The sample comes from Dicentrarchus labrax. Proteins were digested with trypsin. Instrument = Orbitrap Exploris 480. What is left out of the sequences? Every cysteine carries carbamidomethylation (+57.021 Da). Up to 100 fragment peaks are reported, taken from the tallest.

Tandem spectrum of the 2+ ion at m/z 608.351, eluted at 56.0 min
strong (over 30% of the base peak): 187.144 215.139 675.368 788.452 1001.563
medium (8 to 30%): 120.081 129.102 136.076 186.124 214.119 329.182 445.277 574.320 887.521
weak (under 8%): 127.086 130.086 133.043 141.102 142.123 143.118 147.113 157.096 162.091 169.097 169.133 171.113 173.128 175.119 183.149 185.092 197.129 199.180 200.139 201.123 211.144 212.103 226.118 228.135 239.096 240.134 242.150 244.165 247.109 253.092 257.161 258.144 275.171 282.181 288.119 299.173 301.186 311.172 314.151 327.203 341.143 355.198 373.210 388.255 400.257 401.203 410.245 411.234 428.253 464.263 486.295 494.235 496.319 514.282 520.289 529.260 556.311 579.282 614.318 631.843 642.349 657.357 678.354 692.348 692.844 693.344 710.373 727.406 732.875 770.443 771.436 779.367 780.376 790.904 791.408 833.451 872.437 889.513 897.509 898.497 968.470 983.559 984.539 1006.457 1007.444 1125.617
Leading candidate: TLNVLTEGLQK
Chance of being right: 0.99
Molecular formula: C53H94N14O18 | Calculated monoisotopic mass: 1214.6871 Da | Cleavages seen: 9 of 10 | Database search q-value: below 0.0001 | Organism: Dicentrarchus labrax
Identified fragments: y1 147.113, y2 275.171, y3 388.255, y4 445.277, y5 574.320, y6 675.368, y7 788.452, y8 887.521, y9 1001.563, b2 215.139, b3 329.182, b4 428.253, y1-18 129.102, y1-17 130.086, y2-18 257.161, y2-17 258.144, y5-18 556.311, y6-18 657.357, y7-18 770.443, y9-18 983.559, y9-17 984.539, b2-18 197.129, b3-18 311.172, b4-18 410.245, a2 187.144, a3 301.186, a4 400.257, internal GL-28 143.118, internal GL 171.113, internal NV-28 186.124, internal LN-28 200.139, internal NV 214.119, internal LN 228.135, internal LQ 242.150, internal TEG 288.119, internal GLQ 299.173, internal LNV 327.203, internal LTEG 401.203